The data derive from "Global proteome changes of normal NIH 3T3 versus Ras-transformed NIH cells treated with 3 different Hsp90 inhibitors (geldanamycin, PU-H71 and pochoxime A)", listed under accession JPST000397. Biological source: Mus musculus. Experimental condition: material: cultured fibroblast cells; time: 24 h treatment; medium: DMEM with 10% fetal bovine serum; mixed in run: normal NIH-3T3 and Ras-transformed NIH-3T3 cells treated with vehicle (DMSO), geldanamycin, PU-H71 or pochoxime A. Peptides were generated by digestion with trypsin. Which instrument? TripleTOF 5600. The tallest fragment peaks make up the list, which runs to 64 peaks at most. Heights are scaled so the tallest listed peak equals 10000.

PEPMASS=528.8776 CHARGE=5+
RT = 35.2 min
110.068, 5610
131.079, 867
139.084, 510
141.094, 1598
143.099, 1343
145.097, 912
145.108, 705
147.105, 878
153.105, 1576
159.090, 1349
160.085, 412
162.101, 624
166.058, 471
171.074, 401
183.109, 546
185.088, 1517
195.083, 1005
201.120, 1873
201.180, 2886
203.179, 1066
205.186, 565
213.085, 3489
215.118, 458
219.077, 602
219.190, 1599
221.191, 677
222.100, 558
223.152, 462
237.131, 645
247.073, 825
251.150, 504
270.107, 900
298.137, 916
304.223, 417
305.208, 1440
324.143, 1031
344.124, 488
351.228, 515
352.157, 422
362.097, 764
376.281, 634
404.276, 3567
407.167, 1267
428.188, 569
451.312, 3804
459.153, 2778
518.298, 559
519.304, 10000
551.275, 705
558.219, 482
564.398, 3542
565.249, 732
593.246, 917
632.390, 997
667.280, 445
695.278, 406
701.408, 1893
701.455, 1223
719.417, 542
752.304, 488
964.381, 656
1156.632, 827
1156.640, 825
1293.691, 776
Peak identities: y1 +K[iTRAQ8plex] 451.312, y2 +L 564.398, y3 +H 701.455, y3++ 351.228, y7 1156.640, y8 +H 1293.691, b1 +[iTRAQ8plex]-V 404.276, b2 +D 519.304, b3 +I 632.390, b4 +S 719.417, b4-H2O 701.408, a1 376.281, GPD internal 270.107, PDM internal 344.124, DVH internal 352.157, DMD internal 362.097, HGPD internal 407.167, PDMD internal 459.153, PDMDV internal 558.219, PDMDVH internal 695.278, H immonium 110.068, W immonium 159.090, intact tag 305.208
Likeliest peptide: [iTRAQ8plex]-VDISAPDMDVHGPDWHLK[iTRAQ8plex]
Chance of being right: 99%
Other contenders: none
PTMs: an iTRAQ 8-plex tag on the N-terminus and an iTRAQ 8-plex tag on K18
Calculated mass: 2639.3627 Da
Precursor mass error: -4.2 ppm
Cleavages seen: 9 of 17
Species: Mus musculus
Residues whose order the peaks leave open: A5-V10, G12-W15